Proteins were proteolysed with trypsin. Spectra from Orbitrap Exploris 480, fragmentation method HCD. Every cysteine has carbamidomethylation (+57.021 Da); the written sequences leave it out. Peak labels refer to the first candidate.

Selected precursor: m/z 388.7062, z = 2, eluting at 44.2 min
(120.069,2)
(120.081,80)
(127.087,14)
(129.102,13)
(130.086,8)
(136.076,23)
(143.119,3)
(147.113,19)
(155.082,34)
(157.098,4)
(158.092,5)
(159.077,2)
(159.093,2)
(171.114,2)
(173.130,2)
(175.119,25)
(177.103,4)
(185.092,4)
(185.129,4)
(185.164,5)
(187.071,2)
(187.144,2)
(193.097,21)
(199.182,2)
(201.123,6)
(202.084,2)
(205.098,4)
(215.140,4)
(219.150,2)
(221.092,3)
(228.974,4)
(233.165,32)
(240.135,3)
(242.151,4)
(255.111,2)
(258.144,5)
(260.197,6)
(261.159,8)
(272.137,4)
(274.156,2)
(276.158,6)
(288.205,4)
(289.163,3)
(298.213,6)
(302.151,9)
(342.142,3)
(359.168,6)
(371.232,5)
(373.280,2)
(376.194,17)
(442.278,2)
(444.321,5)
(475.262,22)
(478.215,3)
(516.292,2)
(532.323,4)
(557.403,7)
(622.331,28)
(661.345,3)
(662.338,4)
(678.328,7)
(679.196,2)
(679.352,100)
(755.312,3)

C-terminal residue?
It is arginine (R).

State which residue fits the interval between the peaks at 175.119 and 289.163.
The interval measures 114.044 and matches asparagine (N), residue mass 114.043.

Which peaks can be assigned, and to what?
120.081 -> F immonium; 127.087 -> a2; 155.082 -> b2; 158.092 -> y1-17; 175.119 -> y1; 177.103 -> internal GF-28; 202.084 -> internal SN; 205.098 -> internal GF; 272.137 -> y2-17; 274.156 -> a3; 289.163 -> y2; 302.151 -> b3; 359.168 -> y3-17; 376.194 -> y3; 475.262 -> y4; 622.331 -> y5; 661.345 -> y6-18; 679.352 -> y6

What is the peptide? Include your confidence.
PGFVSNR, firm